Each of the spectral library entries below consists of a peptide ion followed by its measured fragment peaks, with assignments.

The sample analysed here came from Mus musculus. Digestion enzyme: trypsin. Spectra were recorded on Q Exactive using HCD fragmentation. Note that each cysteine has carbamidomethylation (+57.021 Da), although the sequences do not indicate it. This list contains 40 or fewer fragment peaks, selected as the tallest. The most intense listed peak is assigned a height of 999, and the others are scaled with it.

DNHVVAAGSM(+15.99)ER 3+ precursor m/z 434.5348
129.102 | 999 / 127.086 | 500 / 205.401 | 411 / 501.249 | 404 /
136.075 | 298 / 531.252 | 295 (y5-64) / 367.136 | 288 (b3) / 175.119 | 272 (y1) /
384.733 | 258 / 110.071 | 254 (imm H) / 398.749 | 245 / 187.144 | 245 /
386.749 | 242 / 466.205 | 240 (b4) / 595.250 | 222 (y5) / 396.735 | 212 /
804.376 | 211 / 130.086 | 210 / 205.389 | 208 / 565.271 | 203 (b5) /
155.081 | 203 / 414.744 | 175 / 380.738 | 165 / 602.292 | 155 (y6-64) /
147.112 | 126 / 408.734 | 123 / 452.724 | 120 / 636.309 | 115 (b6) /
115.086 | 115 / 368.738 | 113 / 175.071 | 111 / 344.797 | 102 /
474.229 | 102 (y4-64) / 235.144 | 100 / 666.286 | 97 (y6) / 404.196 | 95 /
547.290 | 87 / 611.359 | 81 / 734.330 | 77 / 618.311 | 77
Confidence: 99%

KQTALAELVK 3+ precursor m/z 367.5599
86.097 | 999 (imm L/I) / 110.071 | 762 / 204.402 | 518 / 84.081 | 427 (imm K-17) /
147.112 | 279 (y1) / 129.102 | 257 (y1-18) / 389.249 | 220 / 183.112 | 216 /
204.414 | 206 / 175.119 | 198 / 429.244 | 173 (b4) / 84.045 | 170 (imm E-18) /
253.092 | 149 / 130.086 | 149 (y1-17) / 201.086 | 134 / 246.180 | 133 (y2) /
263.658 | 129 / 526.307 | 126 / 104.107 | 124 / 314.169 | 120 (LAE internal) /
276.166 | 97 / 302.887 | 97 / 559.344 | 96 (y5) / 359.263 | 93 (y3) /
102.055 | 88 (imm E) / 209.102 | 88 / 488.306 | 83 (y4) / 710.431 | 81 /
88.040 | 80 / 542.329 | 79 (b5) / 155.117 | 76 / 236.065 | 74 /
136.075 | 73 / 181.108 | 71 / 639.392 | 67 / 120.080 | 65 (b2-18^2) /
215.138 | 64 / 185.127 | 55 / 424.248 | 54 / 91.054 | 52
Confidence: 99%

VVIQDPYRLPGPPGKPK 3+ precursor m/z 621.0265
653.884 | 999 (y12^2) / 171.148 | 728 (a2) / 244.165 | 520 (y2) / 831.967 | 481 (y15^2) /
199.143 | 478 (b2) / 1063.603 | 354 / 129.102 | 300 (y1-18) / 775.426 | 275 (y14^2) /
711.397 | 275 (y13^2) / 226.154 | 200 (y2-18) / 380.228 | 183 (PPGK internal) / 304.161 | 180 /
777.459 | 174 (y8) / 534.302 | 164 (PGPPGK internal) / 766.912 | 155 (y14-17^2) / 242.149 | 155 (IQ internal) /
886.473 | 132 / 175.118 | 131 / 233.131 | 130 / 147.112 | 108 (y1) /
244.092 | 108 (QD internal) / 1178.626 | 106 / 169.133 | 97 / 357.175 | 96 (IQD internal) /
532.305 | 94 / 136.075 | 94 (imm Y) / 623.389 | 88 (y6) / 201.122 | 87 /
185.164 | 86 / 526.334 | 82 (y5) / 1419.771 | 78 / 283.176 | 78 (PGK internal) /
131.118 | 77 / 155.081 | 75 (PG internal) / 741.390 | 73 / 773.394 | 71 /
530.307 | 68 (PYRL internal) / 684.379 | 65 (PYRLPG internal) / 766.421 | 65 (y14-18^2) / 881.501 | 61 (y16^2)
Confidence: 99%

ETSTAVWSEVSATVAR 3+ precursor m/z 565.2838
604.339 | 999 (y6) / 159.091 | 367 (imm W) / 703.408 | 326 (y7) / 517.308 | 276 (y5) /
130.065 | 273 / 446.271 | 272 (y4) / 133.085 | 263 / 204.770 | 245 /
919.482 | 205 (y9) / 454.192 | 195 / 175.118 | 195 (y1) / 383.155 | 165 /
472.203 | 162 (b5-18) / 832.449 | 135 (y8) / 571.270 | 121 (b6-18) / 243.133 | 105 /
129.102 | 104 / 345.223 | 94 (y3) / 217.081 | 90 (SE internal) / 201.122 | 88 (TV internal) /
242.113 | 87 / 177.112 | 81 / 120.080 | 81 / 136.075 | 74 /
185.092 | 69 / 365.146 | 69 / 140.070 | 68 / 589.281 | 68 (b6) /
171.076 | 67 (TS-18 internal) / 246.155 | 66 (y2) / 213.086 | 63 (b2-18) / 147.112 | 63 /
173.128 | 61 (TV-28 internal) / 586.328 | 60 (y6-18) / 187.086 | 59 / 229.129 | 58 (y2-17) /
490.214 | 57 (b5) / 286.154 | 57 (VW internal) / 341.181 | 56 / 189.086 | 55 (TS internal)
Confidence: 99%

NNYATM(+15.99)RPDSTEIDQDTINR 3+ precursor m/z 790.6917
957.959 | 999 (y17-64^2) / 861.404 | 891 (y7) / 229.092 | 776 (b2) / 989.957 | 721 (y17^2) /
746.376 | 682 (y6) / 503.292 | 644 (y4) / 1039.491 | 587 (y18-64^2) / 1071.491 | 438 (y18^2) /
974.486 | 401 (y8) / 922.440 | 393 (y16-64^2) / 392.155 | 382 (b3) / 212.066 | 370 (b2-17) /
184.071 | 350 / 954.440 | 320 (y16^2) / 618.319 | 309 (y5) / 499.287 | 295 /
375.129 | 242 (b3-17) / 262.150 | 202 / 1291.605 | 193 (y11) / 785.298 | 192 /
175.118 | 192 (y1) / 195.039 | 191 / 729.351 | 174 (y6-17) / 1134.007 | 150 /
1103.538 | 145 (y9) / 199.180 | 139 / 1503.688 | 131 (y13) / 167.044 | 130 /
980.952 | 127 (y17-18^2) / 830.395 | 125 (y14^2) / 870.396 | 125 / 1102.002 | 124 /
289.161 | 117 (y2) / 871.910 | 115 / 1396.581 | 114 (b12) / 250.118 | 111 /
358.102 | 108 / 1005.429 | 107 / 904.415 | 106 / 201.097 | 105 (a2)
Confidence: 99%